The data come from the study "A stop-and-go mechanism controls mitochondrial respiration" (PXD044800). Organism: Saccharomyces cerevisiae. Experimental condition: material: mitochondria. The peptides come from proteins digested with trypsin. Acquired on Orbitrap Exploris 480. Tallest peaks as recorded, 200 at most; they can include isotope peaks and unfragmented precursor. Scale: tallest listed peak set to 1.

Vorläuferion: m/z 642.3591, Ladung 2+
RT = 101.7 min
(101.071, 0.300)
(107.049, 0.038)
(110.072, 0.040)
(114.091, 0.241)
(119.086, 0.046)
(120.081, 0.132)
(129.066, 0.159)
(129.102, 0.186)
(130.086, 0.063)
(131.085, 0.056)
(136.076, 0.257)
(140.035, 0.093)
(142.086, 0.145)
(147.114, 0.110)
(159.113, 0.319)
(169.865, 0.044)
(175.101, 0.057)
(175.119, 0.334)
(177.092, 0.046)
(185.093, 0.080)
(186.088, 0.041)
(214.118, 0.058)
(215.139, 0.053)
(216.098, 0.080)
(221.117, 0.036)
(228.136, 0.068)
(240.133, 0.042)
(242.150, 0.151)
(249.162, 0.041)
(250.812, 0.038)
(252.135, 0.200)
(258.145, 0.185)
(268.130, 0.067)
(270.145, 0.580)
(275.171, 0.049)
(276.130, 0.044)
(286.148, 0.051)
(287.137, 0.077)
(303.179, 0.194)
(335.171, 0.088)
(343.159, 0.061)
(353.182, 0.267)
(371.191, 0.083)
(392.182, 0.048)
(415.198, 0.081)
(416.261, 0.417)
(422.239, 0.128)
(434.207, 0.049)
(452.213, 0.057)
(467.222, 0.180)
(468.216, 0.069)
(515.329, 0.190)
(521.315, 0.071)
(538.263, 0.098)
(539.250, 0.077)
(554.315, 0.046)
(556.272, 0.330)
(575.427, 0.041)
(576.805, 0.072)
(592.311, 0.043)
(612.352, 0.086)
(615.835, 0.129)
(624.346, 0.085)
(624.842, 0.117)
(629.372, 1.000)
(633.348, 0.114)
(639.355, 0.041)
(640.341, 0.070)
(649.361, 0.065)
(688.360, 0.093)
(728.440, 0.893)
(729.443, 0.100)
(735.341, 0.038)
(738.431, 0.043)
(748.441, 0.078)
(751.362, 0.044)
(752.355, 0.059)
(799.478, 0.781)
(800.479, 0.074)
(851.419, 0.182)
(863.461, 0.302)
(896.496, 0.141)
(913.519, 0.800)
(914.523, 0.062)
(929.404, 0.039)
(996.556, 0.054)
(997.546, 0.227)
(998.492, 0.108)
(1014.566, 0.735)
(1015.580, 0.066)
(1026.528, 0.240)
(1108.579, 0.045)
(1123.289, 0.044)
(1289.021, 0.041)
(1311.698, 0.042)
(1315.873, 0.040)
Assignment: (+27.99)-IQTNAVNVLQR - medium
Neutral mass: 1282.704 Da
Annotation: 101.071: Imm-Q, 114.091: a1, 142.086: b1, 175.119: y1, 186.088: int NA, 214.118: int VN, 216.098: int TN, 242.150: a2, 252.135: b2-H2O, 270.145: b2, 286.148: y2-NH3, 287.137: int TNA, 303.179: y2, 353.182: b3-H2O, 371.191: b3, 416.261: y3, 467.222: b4-H2O, 515.329: y4, 538.263: b5-H2O, 539.250: b5-NH3, 556.272: b5, 629.372: y5, 633.348: parent-H2O²⁺, 728.440: y6, 729.443: y6+i, 752.355: b7-NH3, 799.478: y7, 800.479: y7+i, 851.419: b8-NH3, 896.496: y8-NH3, 913.519: y8, 914.523: y8+i, 996.556: y9-H2O, 997.546: y9-NH3, 1014.566: y9